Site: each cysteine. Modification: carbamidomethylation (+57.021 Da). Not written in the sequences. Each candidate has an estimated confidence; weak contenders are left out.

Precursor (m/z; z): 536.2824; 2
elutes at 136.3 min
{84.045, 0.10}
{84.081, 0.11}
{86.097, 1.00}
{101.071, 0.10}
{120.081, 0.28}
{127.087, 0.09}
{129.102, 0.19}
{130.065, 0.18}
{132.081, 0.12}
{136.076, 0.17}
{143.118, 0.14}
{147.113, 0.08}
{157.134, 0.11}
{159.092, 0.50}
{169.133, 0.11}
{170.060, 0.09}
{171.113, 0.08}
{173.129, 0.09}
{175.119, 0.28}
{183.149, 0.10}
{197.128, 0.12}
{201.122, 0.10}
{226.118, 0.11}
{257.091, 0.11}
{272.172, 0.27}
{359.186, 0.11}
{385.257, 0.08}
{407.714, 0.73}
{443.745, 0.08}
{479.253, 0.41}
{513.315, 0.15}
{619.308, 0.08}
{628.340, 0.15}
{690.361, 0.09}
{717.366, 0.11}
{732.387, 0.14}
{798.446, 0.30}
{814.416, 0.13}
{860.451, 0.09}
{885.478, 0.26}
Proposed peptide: WSGLDQLPR
Confidence in the match: 0.99
Error: -0.6 ppm; Matched intensity: 42%; Cleavages seen: 7 of 8; Observed mass: 1070.550 Da; Stretches of unproven order: G3-L4
Ions assigned:
- Q-NH3 immonium, 84.045
- L/I immonium, 86.097
- Q immonium, 101.071
- W immonium, 159.092
- y1, 175.119
- y2, 272.172
- y3, 385.257
- y4, 513.315
- y5, 628.340
- y7, 798.446
- y8, 885.478

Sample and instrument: The sample: organism: Synechococcus; treatment: uninfected. Protease: trypsin. Which instrument and fragmentation? Q Exactive and HCD.